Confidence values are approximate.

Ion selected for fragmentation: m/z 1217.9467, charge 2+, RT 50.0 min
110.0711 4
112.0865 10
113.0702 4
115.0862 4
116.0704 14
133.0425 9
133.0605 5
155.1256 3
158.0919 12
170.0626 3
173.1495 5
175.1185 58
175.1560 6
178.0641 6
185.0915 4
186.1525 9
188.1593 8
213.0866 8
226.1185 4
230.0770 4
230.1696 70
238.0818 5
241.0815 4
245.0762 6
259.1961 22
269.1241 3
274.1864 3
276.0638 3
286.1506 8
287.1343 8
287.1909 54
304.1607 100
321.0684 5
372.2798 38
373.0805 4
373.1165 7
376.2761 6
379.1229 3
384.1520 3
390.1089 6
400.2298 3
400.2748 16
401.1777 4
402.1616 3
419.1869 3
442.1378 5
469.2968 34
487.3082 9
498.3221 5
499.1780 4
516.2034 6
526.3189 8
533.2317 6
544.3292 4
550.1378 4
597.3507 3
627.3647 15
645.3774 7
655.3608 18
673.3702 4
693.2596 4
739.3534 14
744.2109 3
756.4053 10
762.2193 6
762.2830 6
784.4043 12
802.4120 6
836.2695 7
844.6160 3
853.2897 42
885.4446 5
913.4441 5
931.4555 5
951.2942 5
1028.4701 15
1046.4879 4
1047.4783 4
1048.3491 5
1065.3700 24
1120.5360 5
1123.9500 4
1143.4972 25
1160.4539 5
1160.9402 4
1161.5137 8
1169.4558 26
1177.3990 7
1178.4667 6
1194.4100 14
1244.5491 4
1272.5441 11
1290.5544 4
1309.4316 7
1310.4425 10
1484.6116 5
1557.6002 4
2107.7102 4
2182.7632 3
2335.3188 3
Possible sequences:
1) (+229.16)-GLS(+79.97)GEEEDDEPDC(+57.02)C(+57.02)NDER: 99%
Intensity explained: 70%
Bonds covered: 11 of 17
Protein match: Putative ATP-dependent RNA helicase DHX57 (DHX57, Q6P158)
Protein positions: 130-147
Protein's organism: Homo sapiens
Observed mass: 2433.879 Da
Interpreted peaks: immonium R-17 112.0865 | immonium C(cam) 133.0425 | y1-17 158.0919 | y1 175.1185 | int. PD-28 185.0915 | int. PD 213.0866 | int. ND 230.0770 | whole tag 230.1696 | int. ED 245.0762 | a1 259.1961 | int. DC(+57.02) 276.0638 | y2-18 286.1506 | y2-17 287.1343 | b1 287.1909 | y2 304.1607 | int. C(+57.02)C(+57.02) 321.0684 | a2 372.2798 | int. PDC(+57.02) 373.1165 | int. C(+57.02)ND 390.1089 | b2 400.2748 | y3-18 401.1777 | y3-17 402.1616 | y3 419.1869 | b3-98 469.2968 | y4-17 516.2034 | b4-98 526.3189 | y4 533.2317 | int. DC(+57.02)C(+57.02)N 550.1378 | b5-98 655.3608 | y5 693.2596 | int. PDC(+57.02)C(+57.02)ND 762.2193 | b6-98 784.4043 | y6-17 836.2695 | y6 853.2897 | b7-98 913.4441 | y7-17 951.2942 | b8-98 1028.4701 | y8-17 1048.3491 | y8 1065.3700 | b9-98 1143.4972 | y9 1194.4100 | b10-98 1272.5441 | y10 1309.4316 | y10 13C 1310.4425 | b12-98 1484.6116

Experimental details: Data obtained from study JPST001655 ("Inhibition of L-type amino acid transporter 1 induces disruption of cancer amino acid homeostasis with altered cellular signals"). The sample was sourced from Homo sapiens. The sample: material: biliary tract cancer cells; strain: KKU-100; time: 15 min; extract: Fe(III)-IMAC phosphopeptide enrichment. Digestion enzyme: trypsin. Recorded on Q Exactive.